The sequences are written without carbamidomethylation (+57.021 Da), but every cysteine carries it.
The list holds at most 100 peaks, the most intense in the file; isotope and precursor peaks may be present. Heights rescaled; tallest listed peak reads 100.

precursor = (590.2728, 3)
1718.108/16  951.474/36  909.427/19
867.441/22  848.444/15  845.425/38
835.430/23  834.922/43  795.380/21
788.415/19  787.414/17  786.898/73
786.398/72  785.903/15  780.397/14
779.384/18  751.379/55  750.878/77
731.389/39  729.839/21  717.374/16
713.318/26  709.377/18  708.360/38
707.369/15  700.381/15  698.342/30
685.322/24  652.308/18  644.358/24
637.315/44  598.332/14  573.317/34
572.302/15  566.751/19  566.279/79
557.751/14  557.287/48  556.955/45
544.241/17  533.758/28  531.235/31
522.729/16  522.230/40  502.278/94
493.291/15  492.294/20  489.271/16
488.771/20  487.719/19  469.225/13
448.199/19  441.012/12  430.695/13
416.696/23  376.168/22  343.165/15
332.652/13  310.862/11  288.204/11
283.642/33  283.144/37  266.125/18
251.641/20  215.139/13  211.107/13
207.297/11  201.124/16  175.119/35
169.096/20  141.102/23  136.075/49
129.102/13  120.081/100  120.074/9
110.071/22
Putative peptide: FYHQHFNSAAPFM[Oxidation]R (confidence 99%)
Modifications: oxidation on M13
Molecular formula: C82H109N23O20S
Monoisotopic mass: 1767.7940 Da
Mass error: +1.5 ppm
Bonds covered: 10 of 13
Source protein: Heat shock protein HSP28 (HSP28, S8F5A4)
Observed mass: 1767.797 Da
Matched peaks:
ion	m/z
imm H	110.071
imm F	120.081
imm Y	136.075
y1	175.119
y4-CH4SO++	251.641
a2	283.144
y4++	283.642
b6++	430.695
b3	448.199
y3	469.225
b7++	487.719
y4-CH4SO	502.278
b8-H2O++	522.230
b8-H2O++ M+1	522.729
b8++	531.235
b9-H2O++	557.751
y4	566.279
b9++	566.751
y5-CH4SO	573.317
y5	637.315
y6-CH4SO	644.358
y11-H2O++	652.308
a5	685.322
b5	713.318
y12++	729.839
y7-CH4SO	731.389
y7	795.380
y8-CH4SO	845.425
y8	909.427

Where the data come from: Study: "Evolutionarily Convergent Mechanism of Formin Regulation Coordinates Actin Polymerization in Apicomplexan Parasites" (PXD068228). The sample was prepared from Toxoplasma gondii ME49. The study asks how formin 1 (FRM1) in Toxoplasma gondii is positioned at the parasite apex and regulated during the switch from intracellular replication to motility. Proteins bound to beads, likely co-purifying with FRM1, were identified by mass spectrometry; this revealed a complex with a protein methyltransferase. Recorded for this sample: strain: ME49; extract: in-gel tryptic digest. The peptides result from digestion with trypsin. What were the spectra measured on? Orbitrap Eclipse.